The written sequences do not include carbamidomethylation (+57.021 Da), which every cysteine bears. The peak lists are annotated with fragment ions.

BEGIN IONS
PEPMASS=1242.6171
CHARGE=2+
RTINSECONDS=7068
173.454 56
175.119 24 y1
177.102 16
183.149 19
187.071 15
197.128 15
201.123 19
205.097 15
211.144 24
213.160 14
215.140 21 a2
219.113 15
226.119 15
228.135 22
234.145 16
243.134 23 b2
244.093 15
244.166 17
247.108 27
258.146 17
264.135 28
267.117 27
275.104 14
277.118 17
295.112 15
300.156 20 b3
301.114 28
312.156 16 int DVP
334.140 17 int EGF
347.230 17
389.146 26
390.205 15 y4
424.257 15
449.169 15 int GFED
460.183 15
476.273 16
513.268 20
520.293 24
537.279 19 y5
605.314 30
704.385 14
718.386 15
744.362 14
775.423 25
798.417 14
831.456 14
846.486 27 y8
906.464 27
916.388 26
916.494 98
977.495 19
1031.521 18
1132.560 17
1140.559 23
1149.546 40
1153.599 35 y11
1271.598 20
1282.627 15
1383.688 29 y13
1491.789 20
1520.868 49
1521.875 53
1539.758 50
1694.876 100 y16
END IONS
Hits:
* LEGFEDVPTLTESGYPVIFGSAR - fairly high, 90%
Mods: none
Elemental formula: C113H170N26O37
Backbone bonds with an ion: 9 of 22
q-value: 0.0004
Protein match: Recombinase RecA (HMPREF0397_1072, D5RCY7)
Position in protein: 234-256
Protein's organism: Fusobacterium nucleatum
Neutral mass: 2483.220 Da
Order taken from the database: L1-E2, F4-V7, P8-L10, T11-E12, S13-Y15, P16-I18, G20-A22

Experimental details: The sample was prepared from Fusobacterium nucleatum subsp. nucleatum ATCC 23726. Sample conditions: strain: ATCC 23726; material: cells; genome: NZ_CP028109.1. The digesting enzyme was trypsin. Recorded with HCD fragmentation (instrument: Orbitrap Fusion).